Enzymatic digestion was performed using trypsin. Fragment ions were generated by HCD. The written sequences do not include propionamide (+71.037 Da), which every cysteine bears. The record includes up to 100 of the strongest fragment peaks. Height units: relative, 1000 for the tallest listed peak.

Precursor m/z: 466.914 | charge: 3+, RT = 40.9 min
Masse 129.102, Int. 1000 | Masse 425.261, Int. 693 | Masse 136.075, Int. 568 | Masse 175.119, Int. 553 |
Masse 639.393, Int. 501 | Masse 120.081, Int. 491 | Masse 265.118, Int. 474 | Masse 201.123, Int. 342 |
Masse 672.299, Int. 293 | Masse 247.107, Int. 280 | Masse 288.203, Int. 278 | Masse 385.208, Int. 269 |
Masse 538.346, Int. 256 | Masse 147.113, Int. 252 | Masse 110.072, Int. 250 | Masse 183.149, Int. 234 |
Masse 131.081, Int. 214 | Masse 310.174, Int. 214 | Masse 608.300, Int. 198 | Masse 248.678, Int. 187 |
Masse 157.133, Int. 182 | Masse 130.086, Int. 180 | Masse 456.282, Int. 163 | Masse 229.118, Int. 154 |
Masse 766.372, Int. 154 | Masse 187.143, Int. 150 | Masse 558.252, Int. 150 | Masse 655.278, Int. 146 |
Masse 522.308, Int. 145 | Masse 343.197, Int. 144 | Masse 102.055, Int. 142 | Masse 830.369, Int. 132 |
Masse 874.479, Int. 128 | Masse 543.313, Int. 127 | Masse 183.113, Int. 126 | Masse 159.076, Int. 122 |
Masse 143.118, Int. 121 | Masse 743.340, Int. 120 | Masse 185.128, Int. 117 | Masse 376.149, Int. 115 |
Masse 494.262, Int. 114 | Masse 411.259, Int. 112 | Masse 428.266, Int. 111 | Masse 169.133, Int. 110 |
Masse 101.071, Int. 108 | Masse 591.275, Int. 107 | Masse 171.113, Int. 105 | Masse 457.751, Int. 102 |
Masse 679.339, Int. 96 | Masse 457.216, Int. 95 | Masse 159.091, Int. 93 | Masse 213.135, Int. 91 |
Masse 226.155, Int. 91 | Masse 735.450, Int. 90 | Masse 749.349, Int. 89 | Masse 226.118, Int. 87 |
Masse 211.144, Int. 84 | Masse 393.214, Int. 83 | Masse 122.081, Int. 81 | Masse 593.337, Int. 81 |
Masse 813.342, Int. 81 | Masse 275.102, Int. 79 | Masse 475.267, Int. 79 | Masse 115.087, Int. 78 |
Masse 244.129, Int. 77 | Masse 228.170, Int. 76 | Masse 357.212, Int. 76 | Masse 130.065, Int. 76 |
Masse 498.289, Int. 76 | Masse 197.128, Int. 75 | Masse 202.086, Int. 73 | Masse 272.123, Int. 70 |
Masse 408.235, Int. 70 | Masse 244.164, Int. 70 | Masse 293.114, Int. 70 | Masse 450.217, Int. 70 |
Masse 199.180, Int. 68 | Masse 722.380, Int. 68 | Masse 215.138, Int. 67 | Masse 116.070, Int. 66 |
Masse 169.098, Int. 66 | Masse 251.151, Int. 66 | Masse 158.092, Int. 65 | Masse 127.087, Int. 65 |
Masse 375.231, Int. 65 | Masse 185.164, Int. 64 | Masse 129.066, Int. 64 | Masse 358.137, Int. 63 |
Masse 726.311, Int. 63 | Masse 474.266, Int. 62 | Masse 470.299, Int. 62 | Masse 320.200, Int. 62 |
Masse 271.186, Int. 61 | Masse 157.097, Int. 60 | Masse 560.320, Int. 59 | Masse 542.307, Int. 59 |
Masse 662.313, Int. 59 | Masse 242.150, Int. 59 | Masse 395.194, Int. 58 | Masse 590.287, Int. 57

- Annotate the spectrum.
  147.113 [y1+ +K], 310.174 [y2+ +Y], 457.216 [y3+ +M(ox)], 558.252 [y4+ +T], 672.299 [y5+ +N], 743.340 [y6+ +A], 830.369 [y7+ +S], 228.170 [b2+ +VK], 343.197 [b3+ +D], 456.282 [b4+ +I], 129.102 [y1-H2O+], 130.086 [y1-NH3+], 393.214 [y3-CH4SO+], 494.262 [y4-CH4SO+], 608.300 [y5-CH4SO+], 655.278 [y5-NH3+], 679.339 [y6-CH4SO+], 726.311 [y6-NH3+], 766.372 [y7-CH4SO+], 813.342 [y7-NH3+], 211.144 [b2-NH3+], 136.075 [imm. Y]

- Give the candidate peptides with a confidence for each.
  VKDILSANTM(ox)YK
ID confidence: almost certain

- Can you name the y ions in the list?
  y1, y2, y3, y4, y5, y6 and y7.

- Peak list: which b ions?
  b2, b3 and b4.